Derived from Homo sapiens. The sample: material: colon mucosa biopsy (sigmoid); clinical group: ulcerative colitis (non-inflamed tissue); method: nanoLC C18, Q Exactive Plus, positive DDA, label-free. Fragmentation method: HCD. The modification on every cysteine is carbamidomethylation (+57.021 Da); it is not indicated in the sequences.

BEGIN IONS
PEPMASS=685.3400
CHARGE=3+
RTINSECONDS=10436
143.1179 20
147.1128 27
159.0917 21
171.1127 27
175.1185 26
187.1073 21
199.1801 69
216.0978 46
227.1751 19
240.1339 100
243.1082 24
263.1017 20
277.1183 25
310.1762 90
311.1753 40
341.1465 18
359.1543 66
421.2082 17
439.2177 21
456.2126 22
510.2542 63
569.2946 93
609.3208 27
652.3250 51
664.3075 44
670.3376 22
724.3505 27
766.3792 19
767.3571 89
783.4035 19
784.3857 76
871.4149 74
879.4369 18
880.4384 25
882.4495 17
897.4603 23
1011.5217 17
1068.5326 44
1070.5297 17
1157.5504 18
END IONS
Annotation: 310.1762: y(2) +KY, 439.2177: y(3) +E, 510.2542: y(4) +A, 609.3208: y(5) +V, 724.3505: y(6) +D, 871.4149: y(7) +F, 1157.5504: y(10) +NTA, 359.1543: b(3) +KDD, 456.2126: b(4) +P, 569.2946: b(5) +L, 670.3376: b(6) +T, 784.3857: b(7) +N, 897.4603: b(8) +L, 1011.5217: b(9) +N, 421.2082: y(3)-H2O, 341.1465: b(3)-H2O, 652.3250: b(6)-H2O, 766.3792: b(7)-H2O, 767.3571: b(7)-NH3, 880.4384: b(8)-NH3, 143.1179: int. VA-CO, 171.1127: int. VA, 216.0978: int. TN, 263.1017: int. FD
Hits:
#1 KDDPLTNLNTAFDVAEKY (prob. 99%)
PTMs: none
Calculated mass: 2053.0004 Da
Matched intensity: 65%
Cleavages seen: 13 of 17
Measured neutral mass: 2052.998 Da
Order not fixed by the main ion series: K1-D3, T10-A11, K17-Y18